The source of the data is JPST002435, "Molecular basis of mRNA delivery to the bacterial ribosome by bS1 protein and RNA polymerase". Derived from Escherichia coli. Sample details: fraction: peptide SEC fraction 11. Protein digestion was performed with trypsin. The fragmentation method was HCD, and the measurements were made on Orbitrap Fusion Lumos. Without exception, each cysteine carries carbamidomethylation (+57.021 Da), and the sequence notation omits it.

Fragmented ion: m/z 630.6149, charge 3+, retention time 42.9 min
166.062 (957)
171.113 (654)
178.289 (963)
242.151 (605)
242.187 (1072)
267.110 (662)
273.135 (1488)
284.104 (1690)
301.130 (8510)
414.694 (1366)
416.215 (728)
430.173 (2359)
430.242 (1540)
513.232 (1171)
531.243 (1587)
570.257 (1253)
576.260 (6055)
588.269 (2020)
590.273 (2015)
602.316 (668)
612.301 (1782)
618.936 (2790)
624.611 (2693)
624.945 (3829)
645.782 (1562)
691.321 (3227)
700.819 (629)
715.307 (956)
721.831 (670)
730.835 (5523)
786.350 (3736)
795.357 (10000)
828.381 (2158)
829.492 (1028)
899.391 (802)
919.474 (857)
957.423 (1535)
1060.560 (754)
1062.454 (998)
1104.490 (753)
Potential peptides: {"YHEGLDAFEHTCPTGR": 0.99}
Modifications: only the fixed ones; Calculated monoisotopic mass: 1888.8162 Da; Explained intensity: 77%; Protein: RNA polymerase-associated protein RapA (rapA, P60241); Organism: Escherichia coli; Observed mass: 1888.823 Da; Residues the ladder does not order: G4-L5, P13-R16
Peak assignments:
166.062 (957) "none"
171.113 (654) "int GL"
178.289 (963) "none"
242.151 (605) "none"
242.187 (1072) "none"
267.110 (662) "int HE"
273.135 (1488) "a(2)"
284.104 (1690) "none"
301.130 (8510) "b(2)"
414.694 (1366) "y(7)++"
416.215 (728) "none"
430.173 (2359) "b(3)"
430.242 (1540) "y(4)"
513.232 (1171) "none"
531.243 (1587) "none"
570.257 (1253) "none"
576.260 (6055) "y(15)+++"
588.269 (2020) "y(10)++"
590.273 (2015) "y(5)"
602.316 (668) "none"
612.301 (1782) "none"
618.936 (2790) "none"
624.611 (2693) "precursor-H2O+++"
624.945 (3829) "precursor-NH3+++"
645.782 (1562) "y(11)++"
691.321 (3227) "y(6)"
700.819 (629) "none"
715.307 (956) "b(6)"
721.831 (670) "y(13)-H2O++"
730.835 (5523) "y(13)++"
786.350 (3736) "b(7)"
795.357 (10000) "y(14)++"
828.381 (2158) "y(7)"
829.492 (1028) "none"
899.391 (802) "none"
919.474 (857) "none"
957.423 (1535) "y(8)"
1060.560 (754) "none"
1062.454 (998) "b(9)"
1104.490 (753) "y(9)"